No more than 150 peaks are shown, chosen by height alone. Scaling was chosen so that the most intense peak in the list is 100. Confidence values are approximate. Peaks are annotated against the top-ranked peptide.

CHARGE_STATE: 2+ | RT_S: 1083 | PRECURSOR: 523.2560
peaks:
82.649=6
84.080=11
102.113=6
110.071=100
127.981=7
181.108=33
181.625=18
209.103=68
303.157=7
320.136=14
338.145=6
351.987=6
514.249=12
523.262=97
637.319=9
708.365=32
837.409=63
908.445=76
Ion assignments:
110.071 Imm-H
181.108 a2
209.103 b2
320.136 b3-H2O
338.145 b3
514.249 precursor-H2O++
708.365 y6
837.409 y7
908.445 y8
Rank 1: HAEAVEAYR 99%
Modifications: none | Chemical formula: C45H68N14O15 | Calculated mass: 1044.4989 Da | Mass error: -1.3 ppm | Intensity explained: 71% | Backbone bonds with an ion: 3 of 8 | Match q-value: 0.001

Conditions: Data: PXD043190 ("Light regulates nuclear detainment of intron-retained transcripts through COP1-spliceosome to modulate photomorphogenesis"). The sample originates from Arabidopsis thaliana. Experimental condition: genotype: DCS2 overexpression (YFP tag); treatment: immunoprecipitation bait DCS2 (YFP tag). Peptides were generated by digestion with trypsin. Fragment spectra were generated by HCD and measured on Orbitrap Fusion.